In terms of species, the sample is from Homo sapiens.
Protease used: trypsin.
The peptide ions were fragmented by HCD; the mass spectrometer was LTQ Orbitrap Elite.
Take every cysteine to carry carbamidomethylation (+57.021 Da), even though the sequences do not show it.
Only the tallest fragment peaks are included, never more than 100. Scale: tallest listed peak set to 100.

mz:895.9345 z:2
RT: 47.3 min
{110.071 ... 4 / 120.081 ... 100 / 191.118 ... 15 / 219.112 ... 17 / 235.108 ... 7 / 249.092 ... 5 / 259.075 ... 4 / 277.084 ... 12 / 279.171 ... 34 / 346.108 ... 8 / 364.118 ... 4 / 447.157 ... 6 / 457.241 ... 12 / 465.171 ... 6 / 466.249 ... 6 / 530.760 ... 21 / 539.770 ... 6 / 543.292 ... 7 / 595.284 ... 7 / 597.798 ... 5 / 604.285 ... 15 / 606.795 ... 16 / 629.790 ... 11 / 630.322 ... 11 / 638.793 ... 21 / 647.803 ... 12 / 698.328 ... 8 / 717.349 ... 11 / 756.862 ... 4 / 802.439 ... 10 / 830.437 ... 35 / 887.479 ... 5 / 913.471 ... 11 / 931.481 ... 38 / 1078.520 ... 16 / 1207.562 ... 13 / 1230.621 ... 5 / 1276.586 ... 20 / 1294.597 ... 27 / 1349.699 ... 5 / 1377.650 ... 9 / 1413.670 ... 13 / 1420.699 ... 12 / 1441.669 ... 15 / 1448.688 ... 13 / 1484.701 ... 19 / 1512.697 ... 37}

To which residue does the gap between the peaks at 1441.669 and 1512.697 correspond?
With a residue mass of 71.037, alanine (A) matches the gap of 71.028.

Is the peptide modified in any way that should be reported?
Yes, the peptide has oxidation on M10.

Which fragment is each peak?
y2 +FL at 279.171, b5 at 543.292, b6 +S at 630.322, b7 +S at 717.349, b8 +L at 830.437, b9 +T at 931.481, b9^2 at 466.249, b10 +M(ox) at 1078.520, b10^2 at 539.770, b11 +E at 1207.562, b11^2 at 604.285, b12 +S at 1294.597, b12^2 at 647.803, b13 +F at 1441.669, b14 +A at 1512.697, b14^2 at 756.862, b9-H2O at 913.471, b9-H2O^2 at 457.241, b10-H2O^2 at 530.760, b11-H2O^2 at 595.284, b12-H2O at 1276.586, b12-H2O^2 at 638.793, a8 at 802.439, a13 at 1413.670, a14 at 1484.701, internal FA-CO at 191.118, internal FA at 219.112, internal SF at 235.108, internal TM(ox) at 249.092, internal M(ox)E-H2O at 259.075, internal M(ox)E at 277.084, internal M(ox)ES-H2O at 346.108, internal M(ox)ES at 364.118, imm F at 120.081

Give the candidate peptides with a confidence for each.
DRLSASSLTM(ox)ESFAFL
Chance of being right: 99%
Lower-ranked matches: nothing close

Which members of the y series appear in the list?
y2.